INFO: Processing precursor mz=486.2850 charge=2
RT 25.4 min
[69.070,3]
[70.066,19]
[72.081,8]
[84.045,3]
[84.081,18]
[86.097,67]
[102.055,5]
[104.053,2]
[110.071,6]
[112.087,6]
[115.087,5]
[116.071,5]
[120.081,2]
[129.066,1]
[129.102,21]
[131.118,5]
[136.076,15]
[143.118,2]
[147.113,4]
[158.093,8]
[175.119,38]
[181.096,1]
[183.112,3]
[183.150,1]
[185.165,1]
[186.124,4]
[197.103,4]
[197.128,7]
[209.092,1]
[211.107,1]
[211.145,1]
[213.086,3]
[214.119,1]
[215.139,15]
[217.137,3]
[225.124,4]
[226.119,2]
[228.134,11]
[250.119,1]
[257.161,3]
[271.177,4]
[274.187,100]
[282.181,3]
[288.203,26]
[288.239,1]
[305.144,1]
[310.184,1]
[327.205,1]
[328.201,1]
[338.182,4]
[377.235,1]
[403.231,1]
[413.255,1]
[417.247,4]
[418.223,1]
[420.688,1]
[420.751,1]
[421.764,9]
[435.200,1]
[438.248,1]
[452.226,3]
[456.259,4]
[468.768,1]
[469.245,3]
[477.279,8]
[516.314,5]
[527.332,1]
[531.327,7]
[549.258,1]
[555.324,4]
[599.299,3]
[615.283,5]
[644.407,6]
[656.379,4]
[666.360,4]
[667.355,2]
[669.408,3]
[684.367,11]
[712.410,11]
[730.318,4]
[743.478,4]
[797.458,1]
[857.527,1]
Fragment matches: 175.119 (y1 +R) | 288.203 (y2 +I) | 417.247 (y3 +E) | 516.314 (y4 +V) | 421.764 (y7²⁺ +LGR) | 456.259 (b4) | 555.324 (b5 +V) | 684.367 (b6 +E) | 797.458 (b7 +I) | 158.093 (y1-NH3) | 271.177 (y2-NH3) | 328.201 (y5-NH3²⁺) | 712.410 (y6-NH3) | 413.255 (y7-NH3²⁺) | 225.124 (b2-H2O) | 438.248 (b4-H2O) | 666.360 (b6-H2O) | 102.055 (a1) | 215.139 (a2) | 527.332 (a5) | 477.279 (precursor-H2O²⁺) | 72.081 (imm(V)) | 84.045 (imm(E-H2O)) | 86.097 (imm(L/I)) | 112.087 (imm(R-NH3))
Suggested sequence: ELGRVEIR (confident, 98%)
Mods: none
Chemical formula: C41H74N14O13
Bond coverage: 5 of 7
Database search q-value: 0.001
Neutral mass: 970.555 Da
Order not fixed by the main ion series: L2-R4
Another precursor seems to contribute: INVIKEVR [z=2] - 228.134 (b2) | 274.187 (y2) | 327.205 (b3) | 403.231 (y3) | 531.327 (y4) | 644.407 (y5) | 743.478 (y6)

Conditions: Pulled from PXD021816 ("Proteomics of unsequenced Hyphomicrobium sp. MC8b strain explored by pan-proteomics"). Taxonomy: Hyphomicrobium sp. MC8b. Recorded for this sample: strain: MC8b; material: cells; medium: mineral minimal medium; time: exponential phase; genome: PRJEB40967. The sample was digested using trypsin. Which instrument? Q Exactive HF.